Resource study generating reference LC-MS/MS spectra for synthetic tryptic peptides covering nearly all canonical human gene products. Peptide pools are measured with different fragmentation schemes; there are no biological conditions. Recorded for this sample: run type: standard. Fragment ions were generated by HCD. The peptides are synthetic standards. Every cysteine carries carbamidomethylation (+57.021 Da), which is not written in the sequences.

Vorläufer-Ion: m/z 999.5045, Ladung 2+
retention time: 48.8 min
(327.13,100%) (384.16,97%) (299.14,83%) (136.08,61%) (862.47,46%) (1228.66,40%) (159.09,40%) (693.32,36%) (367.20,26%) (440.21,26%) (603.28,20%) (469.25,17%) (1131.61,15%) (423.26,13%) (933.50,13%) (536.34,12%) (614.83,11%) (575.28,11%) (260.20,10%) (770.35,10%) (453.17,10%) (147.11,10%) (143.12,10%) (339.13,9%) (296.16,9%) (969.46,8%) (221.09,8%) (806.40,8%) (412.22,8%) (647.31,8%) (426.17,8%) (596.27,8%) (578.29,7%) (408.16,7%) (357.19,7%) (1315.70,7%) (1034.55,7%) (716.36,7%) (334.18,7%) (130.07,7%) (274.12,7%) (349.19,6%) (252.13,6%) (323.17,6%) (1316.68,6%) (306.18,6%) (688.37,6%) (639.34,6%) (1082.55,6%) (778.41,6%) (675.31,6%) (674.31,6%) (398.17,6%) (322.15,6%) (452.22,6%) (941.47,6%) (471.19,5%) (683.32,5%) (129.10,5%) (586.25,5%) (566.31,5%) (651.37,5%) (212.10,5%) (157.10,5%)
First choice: YYGIWSPPTAPNDLYLK
Probability: 99%
Monoisotopic mass: 1996.9935 Da
Precursor error: +0.5 ppm
Share of listed intensity explained: 75%
Cleavages seen: 13 of 16
Precursor neutral mass: 1996.994 Da
Peak labels: 129.10 (y1-H2O) | 136.08 (immonium Y) | 147.11 (y1) | 159.09 (immonium W) | 212.10 (internal PN) | 221.09 (internal YG) | 260.20 (y2) | 274.12 (internal WS) | 296.16 (internal PPT) | 299.14 (a2) | 327.13 (b2) | 334.18 (internal YGI) | 357.19 (internal GIW) | 367.20 (internal PPTA) | 384.16 (b3) | 398.17 (internal APND) | 423.26 (y3) | 440.21 (internal PNDL) | 536.34 (y4) | 566.31 (y10++) | 578.29 (internal PPTAPN) | 596.27 (internal PTAPND) | 603.28 (internal PNDLY) | 614.83 (y11++) | 651.37 (y5) | 683.32 (b5) | 716.36 (internal PNDLYL) | 770.35 (b6) | 862.47 (y7) | 933.50 (y8) | 1034.55 (y9) | 1131.61 (y10) | 1228.66 (y11) | 1315.70 (y12)